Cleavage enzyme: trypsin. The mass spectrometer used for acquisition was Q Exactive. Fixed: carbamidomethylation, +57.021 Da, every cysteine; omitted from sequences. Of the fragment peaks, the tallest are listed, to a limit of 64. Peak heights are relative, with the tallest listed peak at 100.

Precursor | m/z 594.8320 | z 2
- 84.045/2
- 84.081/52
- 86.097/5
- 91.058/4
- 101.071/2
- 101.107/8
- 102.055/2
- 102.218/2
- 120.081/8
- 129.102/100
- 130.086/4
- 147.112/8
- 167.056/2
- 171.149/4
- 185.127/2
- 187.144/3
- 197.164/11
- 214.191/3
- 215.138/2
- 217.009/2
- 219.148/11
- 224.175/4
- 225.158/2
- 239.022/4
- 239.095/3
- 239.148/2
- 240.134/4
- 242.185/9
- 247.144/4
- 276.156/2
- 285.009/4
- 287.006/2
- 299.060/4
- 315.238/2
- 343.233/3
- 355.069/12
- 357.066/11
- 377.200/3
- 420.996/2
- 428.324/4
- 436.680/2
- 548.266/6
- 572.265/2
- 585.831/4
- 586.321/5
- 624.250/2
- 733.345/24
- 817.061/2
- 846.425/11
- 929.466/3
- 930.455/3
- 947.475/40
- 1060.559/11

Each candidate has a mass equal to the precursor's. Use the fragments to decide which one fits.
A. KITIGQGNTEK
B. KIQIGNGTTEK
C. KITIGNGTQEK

Final answer: A, KITIGQGNTEK. Matched fragment ions of the b and y series: 10 for A, 6 for B and 8 for C.

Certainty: very strong
Interpreted peaks:
y1-18: 129.10
immonium K-17: 84.08
y9: 947.48
y7: 733.35
y8: 846.43
y10: 1060.56
b2: 242.19
y1: 147.11
a1: 101.11
y5: 548.27
immonium L/I: 86.10
p-17^2: 586.32
p-18^2: 585.83
y1-17: 130.09
b2-18: 224.18
y9-18: 929.47
a2: 214.19
y3: 377.20
b3: 343.23
y9-17: 930.46
a3: 315.24
immonium Q: 101.07
y2: 276.16
b2-17: 225.16
immonium E: 102.06
immonium E-18: 84.05